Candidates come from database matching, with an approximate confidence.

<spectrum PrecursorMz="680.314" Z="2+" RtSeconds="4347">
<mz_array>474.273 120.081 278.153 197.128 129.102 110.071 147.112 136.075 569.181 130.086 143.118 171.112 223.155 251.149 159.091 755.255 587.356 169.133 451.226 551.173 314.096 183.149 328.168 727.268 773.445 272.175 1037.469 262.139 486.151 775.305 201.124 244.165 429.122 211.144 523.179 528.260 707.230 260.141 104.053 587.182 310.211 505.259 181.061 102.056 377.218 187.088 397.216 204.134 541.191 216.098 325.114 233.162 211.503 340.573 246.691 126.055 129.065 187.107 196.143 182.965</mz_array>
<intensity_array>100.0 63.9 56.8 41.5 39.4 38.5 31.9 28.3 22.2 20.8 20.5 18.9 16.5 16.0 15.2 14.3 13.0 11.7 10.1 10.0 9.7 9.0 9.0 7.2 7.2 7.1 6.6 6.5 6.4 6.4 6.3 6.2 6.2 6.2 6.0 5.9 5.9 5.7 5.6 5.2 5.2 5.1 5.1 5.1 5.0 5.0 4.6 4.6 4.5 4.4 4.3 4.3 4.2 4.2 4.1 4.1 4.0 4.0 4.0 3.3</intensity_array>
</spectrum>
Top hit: (pyro)-QSDDGTWLPVMK
Assignment confidence: 0.99
Calculated mass: 1358.6177 Da
Cleavages seen: 9 of 11
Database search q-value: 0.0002
Protein: Nicotinate phosphoribosyltransferase (HMPREF9195_00319, A0AA87TFJ3)
Position in protein: 332-343
Residues whose order the peaks leave open: Q1-D3
Matched peaks:
y1 147.112
y2 278.153
y3 377.218
y4 474.273
y5 587.356
y6 773.445
b3 314.096
b4 429.122
b5 486.151
y1-H2O 129.102
y1-NH3 130.086
y2-H2O 260.141
b2-H2O 181.061
b6-H2O 569.181
b7-H2O 755.255
LPV internal 310.211
PVM internal 328.168
immonium M 104.053
immonium W 159.091

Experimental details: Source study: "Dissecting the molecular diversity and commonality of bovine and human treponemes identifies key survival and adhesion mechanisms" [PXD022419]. The sample: material: cell pellet. The sample was digested using trypsin. MS used: Q Exactive.